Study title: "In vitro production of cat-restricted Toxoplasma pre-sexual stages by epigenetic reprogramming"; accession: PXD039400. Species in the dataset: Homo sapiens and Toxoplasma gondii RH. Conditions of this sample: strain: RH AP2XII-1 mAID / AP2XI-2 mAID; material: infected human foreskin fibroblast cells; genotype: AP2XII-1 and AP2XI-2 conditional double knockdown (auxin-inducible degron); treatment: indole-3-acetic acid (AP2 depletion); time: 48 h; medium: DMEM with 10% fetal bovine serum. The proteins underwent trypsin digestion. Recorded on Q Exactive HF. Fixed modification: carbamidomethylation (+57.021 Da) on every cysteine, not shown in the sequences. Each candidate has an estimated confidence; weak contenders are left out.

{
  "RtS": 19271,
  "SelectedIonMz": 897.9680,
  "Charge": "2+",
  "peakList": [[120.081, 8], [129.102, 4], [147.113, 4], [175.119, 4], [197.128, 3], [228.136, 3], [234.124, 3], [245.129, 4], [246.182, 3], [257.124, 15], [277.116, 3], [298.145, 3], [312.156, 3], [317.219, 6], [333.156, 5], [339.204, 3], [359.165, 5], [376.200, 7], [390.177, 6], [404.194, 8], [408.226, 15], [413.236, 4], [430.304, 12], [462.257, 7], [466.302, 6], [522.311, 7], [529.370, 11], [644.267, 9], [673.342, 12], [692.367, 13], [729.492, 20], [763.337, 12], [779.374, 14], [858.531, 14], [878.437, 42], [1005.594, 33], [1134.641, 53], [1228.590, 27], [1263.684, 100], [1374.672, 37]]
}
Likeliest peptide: AANFQEEFESIVLAVK - confident
Modifications: none
Monoisotopic mass: 1793.9200 Da
Precursor mass error: +0.8 ppm
Bond coverage: 12 of 15
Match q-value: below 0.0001
Protein: E3 UFM1-protein ligase 1 homolog, related (BN1205_053080, V4ZCB3)
Precursor neutral mass: 1793.921 Da
Residues the ladder does not order: A1-N3, S10-I11
Peak identities: 147.113 [y1 +K], 246.182 [y2 +V], 317.219 [y3 +A], 430.304 [y4 +L], 529.370 [y5 +V], 729.492 [y7 +SI], 858.531 [y8 +E], 1005.594 [y9 +F], 1134.641 [y10 +E], 1263.684 [y11 +E], 257.124 [b3 +AAN], 404.194 [b4 +F], 129.102 [y1-H2O], 644.267 [b6-NH3], 376.200 [a4], 333.156 [int(ANF)], 390.177 [int(NFQ)], 120.081 [immonium F]